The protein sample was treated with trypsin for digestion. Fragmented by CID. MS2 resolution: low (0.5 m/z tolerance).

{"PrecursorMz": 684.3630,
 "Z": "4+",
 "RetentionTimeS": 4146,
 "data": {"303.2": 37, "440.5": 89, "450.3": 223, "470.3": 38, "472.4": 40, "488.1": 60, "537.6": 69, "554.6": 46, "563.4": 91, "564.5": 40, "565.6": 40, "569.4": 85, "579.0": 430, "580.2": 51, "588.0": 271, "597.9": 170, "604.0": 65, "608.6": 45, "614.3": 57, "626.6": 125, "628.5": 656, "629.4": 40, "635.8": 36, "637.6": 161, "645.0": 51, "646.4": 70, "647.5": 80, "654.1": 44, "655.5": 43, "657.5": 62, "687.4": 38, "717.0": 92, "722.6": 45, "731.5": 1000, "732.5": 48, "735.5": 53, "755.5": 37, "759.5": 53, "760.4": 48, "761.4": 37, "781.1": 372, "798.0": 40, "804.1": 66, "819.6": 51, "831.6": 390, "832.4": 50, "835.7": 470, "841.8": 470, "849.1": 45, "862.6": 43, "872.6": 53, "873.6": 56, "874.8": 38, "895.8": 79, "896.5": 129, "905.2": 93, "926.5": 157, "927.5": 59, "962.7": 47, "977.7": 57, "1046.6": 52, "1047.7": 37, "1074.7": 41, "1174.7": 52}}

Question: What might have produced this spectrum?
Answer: LVLKDPPYFTVLPGWEYRQEAGR - 0.99

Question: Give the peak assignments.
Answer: 303.2 y3 | 440.5 y7 2+ | 450.3 y11 3+ | 569.4 b5 | 588.0 b10 2+ | 597.9 y9 2+ or y15-H2O 3+ | 626.6 y10 2+ | 628.5 b11-H2O 2+ | 637.6 b11 2+ | 717.0 y18-H2O 3+ or y18-NH3 3+ | 731.5 y12 2+ | 781.1 y13 2+ | 831.6 y14 2+ | 841.8 y21 3+ | 905.2 y15 2+ | 926.5 b8 | 927.5 b8 13C | 1174.7 b10

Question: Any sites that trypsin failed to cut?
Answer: missed=2; after K4 and R18.